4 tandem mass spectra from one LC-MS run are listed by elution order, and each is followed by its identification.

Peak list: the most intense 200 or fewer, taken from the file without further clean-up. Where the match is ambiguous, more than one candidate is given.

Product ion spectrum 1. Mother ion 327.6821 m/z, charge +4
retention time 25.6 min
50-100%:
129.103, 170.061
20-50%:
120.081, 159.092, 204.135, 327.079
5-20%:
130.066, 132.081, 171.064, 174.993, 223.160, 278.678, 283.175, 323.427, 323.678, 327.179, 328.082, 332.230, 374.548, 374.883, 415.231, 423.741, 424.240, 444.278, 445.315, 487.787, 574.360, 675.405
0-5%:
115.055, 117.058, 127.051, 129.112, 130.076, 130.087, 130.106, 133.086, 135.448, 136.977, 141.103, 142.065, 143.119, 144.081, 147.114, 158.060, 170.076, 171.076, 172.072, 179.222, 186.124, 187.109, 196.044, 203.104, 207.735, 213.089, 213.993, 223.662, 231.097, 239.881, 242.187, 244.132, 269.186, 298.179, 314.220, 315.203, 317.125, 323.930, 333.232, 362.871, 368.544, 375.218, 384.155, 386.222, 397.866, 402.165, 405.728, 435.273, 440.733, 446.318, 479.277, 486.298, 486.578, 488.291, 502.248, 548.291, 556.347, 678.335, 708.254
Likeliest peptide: WFKGNTELKGK (prob. 99%)
Calculated mass: 1306.7034 Da
Precursor neutral mass: 1306.699 Da
Explained peaks: y1-H2O (129.103) | imm(F) (120.081) | imm(W) (159.092) | y2 (204.135) | y3 (332.230) | y10+++ (374.548) | y8++ (423.741) | y4++ (223.160) | y4 (445.315) | y9++ (487.787) | y10+++ isotope (374.883) | y8-NH3++ (415.231) | p-NH3++++ isotope (323.678) | y8++ isotope (424.240) | p-NH3++++ (323.427) | y6 (675.405) | y5 (574.360) | y5-H2O++ (278.678) | y1-NH3 (130.087) | y10+++ 2nd isotope (375.218) | p-NH3++++ 2nd isotope (323.930) | internal LK (242.187) | y2-H2O (186.124) | internal TE (231.097) | y4++ isotope (223.662) | internal GN (172.072) | y4 isotope (446.318) | y1 (147.114) | y9++ isotope (488.291) | y9-NH3++ (479.277) | y3-H2O (314.220) | internal GNTE (402.165) | y2-NH3 (187.109) | y3-NH3 (315.203) | y5-H2O (556.347) | b4-NH3 (502.248) | internal TE-H2O (213.089) | y3 isotope (333.232) | y7-H2O++ (386.222) | internal TE-CO (203.104)

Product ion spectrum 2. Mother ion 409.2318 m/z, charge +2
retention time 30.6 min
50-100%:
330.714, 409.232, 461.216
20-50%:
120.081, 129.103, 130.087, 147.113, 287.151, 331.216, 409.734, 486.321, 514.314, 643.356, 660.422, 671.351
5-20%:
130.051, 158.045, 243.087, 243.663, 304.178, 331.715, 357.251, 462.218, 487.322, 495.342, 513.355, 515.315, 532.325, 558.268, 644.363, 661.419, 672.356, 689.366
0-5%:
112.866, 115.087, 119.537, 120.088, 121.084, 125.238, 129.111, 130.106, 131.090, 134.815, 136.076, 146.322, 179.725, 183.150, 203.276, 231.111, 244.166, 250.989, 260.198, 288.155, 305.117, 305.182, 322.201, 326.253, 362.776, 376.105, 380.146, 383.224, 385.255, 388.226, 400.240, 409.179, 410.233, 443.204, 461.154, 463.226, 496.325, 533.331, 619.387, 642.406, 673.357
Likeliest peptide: [+42.0106]-DFRPLK (prob. 99%)
Calculated mass: 816.4494 Da
Precursor neutral mass: 816.449 Da
Explained peaks: y5++ (330.714) | p++ (409.232) | b3 (461.216) | internal FRPL (514.314) | y1-NH3 (130.087) | a5 (643.356) | y1 (147.113) | y5++ isotope (331.216) | y1-H2O (129.103) | y5 (660.422) | b5 (671.351) | imm(F) (120.081) | p++ isotope (409.734) | internal FR (304.178) | y4 (513.355) | internal FRPL isotope (515.315) | y3 (357.251) | b3 isotope (462.218) | b5 isotope (672.356) | b4 (558.268) | b1 (158.045) | a1 (130.051) | a5 isotope (644.363) | y5++ 2nd isotope (331.715) | y4-H2O (495.342) | p++ 2nd isotope (410.233) | b3-H2O (443.204) | y2 (260.198) | y5-NH3++ (322.201) | y4-NH3 (496.325) | b5 2nd isotope (673.357) | b3 2nd isotope (463.226) | internal FR isotope (305.182) | imm(F) isotope (121.084) | b2 (305.117) | y1-NH3 isotope (131.090)

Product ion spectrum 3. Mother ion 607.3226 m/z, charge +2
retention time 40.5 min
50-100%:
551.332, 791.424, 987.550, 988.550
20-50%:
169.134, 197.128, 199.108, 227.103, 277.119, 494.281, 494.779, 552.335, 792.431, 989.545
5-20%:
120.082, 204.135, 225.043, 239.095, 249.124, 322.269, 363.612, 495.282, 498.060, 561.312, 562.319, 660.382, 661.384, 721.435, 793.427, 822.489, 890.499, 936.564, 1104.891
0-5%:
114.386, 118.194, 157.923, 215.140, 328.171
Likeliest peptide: PQ[+0.9840]PVMVTWVR (prob. 99%)
Calculated mass: 1212.6325 Da
Precursor neutral mass: 1212.631 Da
Explained peaks: y8 (987.550) | y8 isotope (988.550) | y6 (791.424) | b2 (227.103) | a2 (199.108) | y6 isotope (792.431) | y8++ (494.281) | internal PV-CO (169.134) | y8 2nd isotope (989.545) | y8++ isotope (494.779) | internal PV (197.128) | y5 (660.382) | y4 (561.312) | y7 (890.499) | y6 2nd isotope (793.427) | y4 isotope (562.319) | y8++ 2nd isotope (495.282) | internal PVM (328.171)

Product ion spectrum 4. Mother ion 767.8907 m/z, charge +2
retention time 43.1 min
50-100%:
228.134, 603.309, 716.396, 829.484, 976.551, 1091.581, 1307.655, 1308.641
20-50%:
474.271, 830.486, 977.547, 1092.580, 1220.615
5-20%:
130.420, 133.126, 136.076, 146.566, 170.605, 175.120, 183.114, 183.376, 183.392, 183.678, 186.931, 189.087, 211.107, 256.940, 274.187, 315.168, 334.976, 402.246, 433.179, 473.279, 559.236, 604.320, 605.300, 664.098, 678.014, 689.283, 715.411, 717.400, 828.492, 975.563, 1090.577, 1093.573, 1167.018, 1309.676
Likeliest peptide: INSEDFLLEAQ[+0.9840]VR (prob. 99%)
Calculated mass: 1533.7675 Da
Precursor neutral mass: 1533.767 Da
Explained peaks: y11 (1307.655) | y6 (716.396) | y5 (603.309) | y7 (829.484) | b2 (228.134) | y9 (1091.581) | y8 (976.551) | y4 (474.271) | y9 isotope (1092.580) | y8 isotope (977.547) | y7 isotope (830.486) | y10 (1220.615) | y6 isotope (717.400) | y2 (274.187) | b3 (315.168) | b2-NH3 (211.107) | b6-NH3 (689.283) | y1 (175.120) | b5 (559.236)

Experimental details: Sample origin: Homo sapiens. The enzyme used for digestion was trypsin. Fragmented by HCD.